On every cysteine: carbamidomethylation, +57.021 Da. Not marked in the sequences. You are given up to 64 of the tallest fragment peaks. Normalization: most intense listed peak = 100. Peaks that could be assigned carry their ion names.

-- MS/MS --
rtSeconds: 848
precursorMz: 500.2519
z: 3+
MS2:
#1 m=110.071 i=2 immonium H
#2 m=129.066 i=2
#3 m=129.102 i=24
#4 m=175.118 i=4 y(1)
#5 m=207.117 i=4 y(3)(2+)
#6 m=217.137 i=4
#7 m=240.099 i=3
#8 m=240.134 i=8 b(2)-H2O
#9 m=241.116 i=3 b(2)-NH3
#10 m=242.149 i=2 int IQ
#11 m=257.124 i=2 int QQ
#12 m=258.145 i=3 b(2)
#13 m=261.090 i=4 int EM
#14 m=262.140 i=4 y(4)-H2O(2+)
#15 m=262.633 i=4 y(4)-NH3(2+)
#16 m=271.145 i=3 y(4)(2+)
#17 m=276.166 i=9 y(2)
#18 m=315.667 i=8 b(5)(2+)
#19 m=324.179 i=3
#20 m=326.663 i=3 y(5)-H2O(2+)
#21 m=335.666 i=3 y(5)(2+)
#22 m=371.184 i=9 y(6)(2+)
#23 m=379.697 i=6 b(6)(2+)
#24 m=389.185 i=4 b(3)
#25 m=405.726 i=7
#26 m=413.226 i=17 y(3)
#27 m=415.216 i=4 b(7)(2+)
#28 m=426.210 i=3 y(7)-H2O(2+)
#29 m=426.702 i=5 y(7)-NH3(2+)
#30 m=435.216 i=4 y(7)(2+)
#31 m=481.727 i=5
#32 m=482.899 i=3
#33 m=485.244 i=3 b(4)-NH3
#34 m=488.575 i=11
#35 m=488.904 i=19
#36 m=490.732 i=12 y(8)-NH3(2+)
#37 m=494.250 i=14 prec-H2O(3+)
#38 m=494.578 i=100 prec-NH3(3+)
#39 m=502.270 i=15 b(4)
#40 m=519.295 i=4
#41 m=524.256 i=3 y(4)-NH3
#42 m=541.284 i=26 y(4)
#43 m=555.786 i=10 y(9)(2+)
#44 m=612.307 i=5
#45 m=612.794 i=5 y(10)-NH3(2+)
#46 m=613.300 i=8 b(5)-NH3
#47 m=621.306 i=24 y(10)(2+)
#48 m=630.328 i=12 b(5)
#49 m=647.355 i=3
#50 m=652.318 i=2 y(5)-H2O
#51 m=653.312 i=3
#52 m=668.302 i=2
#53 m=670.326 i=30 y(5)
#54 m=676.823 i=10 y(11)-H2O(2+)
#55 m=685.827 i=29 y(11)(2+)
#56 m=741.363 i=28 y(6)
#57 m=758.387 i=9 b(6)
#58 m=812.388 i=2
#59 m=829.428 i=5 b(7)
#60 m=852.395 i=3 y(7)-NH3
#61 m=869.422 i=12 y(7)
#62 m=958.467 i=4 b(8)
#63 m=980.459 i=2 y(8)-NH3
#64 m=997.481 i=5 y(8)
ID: KEMIQQAEQHTR
Probability: 99%
Calculated monoisotopic mass: 1497.7358 Da
Mass error: -1.3 ppm
Explained intensity: 83%
Precursor neutral mass: 1497.734 Da
Order not shown by the fragments: none

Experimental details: Sample conditions: run type: standard. For these spectra the fragmentation method was HCD. The sample consists of synthetic peptides.